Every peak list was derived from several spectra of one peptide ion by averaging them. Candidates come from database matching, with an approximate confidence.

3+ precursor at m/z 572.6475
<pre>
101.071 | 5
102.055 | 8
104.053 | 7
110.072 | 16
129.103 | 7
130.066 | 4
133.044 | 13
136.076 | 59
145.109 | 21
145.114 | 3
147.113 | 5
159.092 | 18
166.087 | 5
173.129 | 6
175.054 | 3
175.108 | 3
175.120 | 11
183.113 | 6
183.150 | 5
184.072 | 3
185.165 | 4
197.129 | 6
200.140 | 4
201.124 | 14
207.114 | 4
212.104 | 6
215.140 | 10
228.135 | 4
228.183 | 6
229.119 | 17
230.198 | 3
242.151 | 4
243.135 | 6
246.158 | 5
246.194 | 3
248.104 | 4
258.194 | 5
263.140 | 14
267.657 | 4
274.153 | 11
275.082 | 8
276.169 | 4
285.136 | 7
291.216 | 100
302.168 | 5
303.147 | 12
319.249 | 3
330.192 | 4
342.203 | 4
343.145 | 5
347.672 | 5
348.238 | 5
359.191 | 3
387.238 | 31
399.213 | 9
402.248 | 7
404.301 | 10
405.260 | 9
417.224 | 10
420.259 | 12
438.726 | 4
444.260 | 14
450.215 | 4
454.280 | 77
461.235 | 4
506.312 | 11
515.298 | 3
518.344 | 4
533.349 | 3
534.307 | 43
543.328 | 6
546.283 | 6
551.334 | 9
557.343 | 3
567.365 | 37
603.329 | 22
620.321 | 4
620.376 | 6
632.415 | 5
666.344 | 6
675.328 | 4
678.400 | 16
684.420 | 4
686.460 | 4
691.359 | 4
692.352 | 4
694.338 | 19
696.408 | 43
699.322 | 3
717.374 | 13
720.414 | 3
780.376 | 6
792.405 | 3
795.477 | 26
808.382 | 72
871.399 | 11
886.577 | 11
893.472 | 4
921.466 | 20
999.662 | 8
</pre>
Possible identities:
1. [iTRAQ4plex]-ELFC[Carbamidomethyl]NIVELYK[iTRAQ4plex] | confident
Modifications: an iTRAQ 4-plex tag on the N-terminus, carbamidomethylation on C4 and an iTRAQ 4-plex tag on K11; Formula: C74[13C]6H126N16[15N]2O21S; Monoisotopic mass: 1714.9208 Da; Intensity explained: 61%; Bond coverage: 10 of 10
Annotation: 291.22 (y1); 454.28 (y2); 808.38 (b5); 136.08 (imm Y); 534.31 (b3); 696.41 (y4); 567.37 (y3); 387.24 (b2); 795.48 (y5); 145.11 (cleaved tag); 921.47 (b6); 694.34 (b4); 229.12 (int. VE); 678.40 (y4-H2O); 201.12 (int. VE-CO); 133.04 (imm C(cam)); 506.31 (a3); 274.15 (b1); 215.14 (int. EL-CO); 102.06 (imm E); 275.08 (int. C[Carbamidomethyl]N); 243.14 (int. EL); 780.38 (a5); 666.34 (a4); 246.16 (a1); 893.47 (a6); 228.14 (int. NI); 342.20 (int. IVE); 200.14 (int. NI-CO)

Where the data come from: The sample derives from Plasmodium falciparum. Fragmentation | HCD.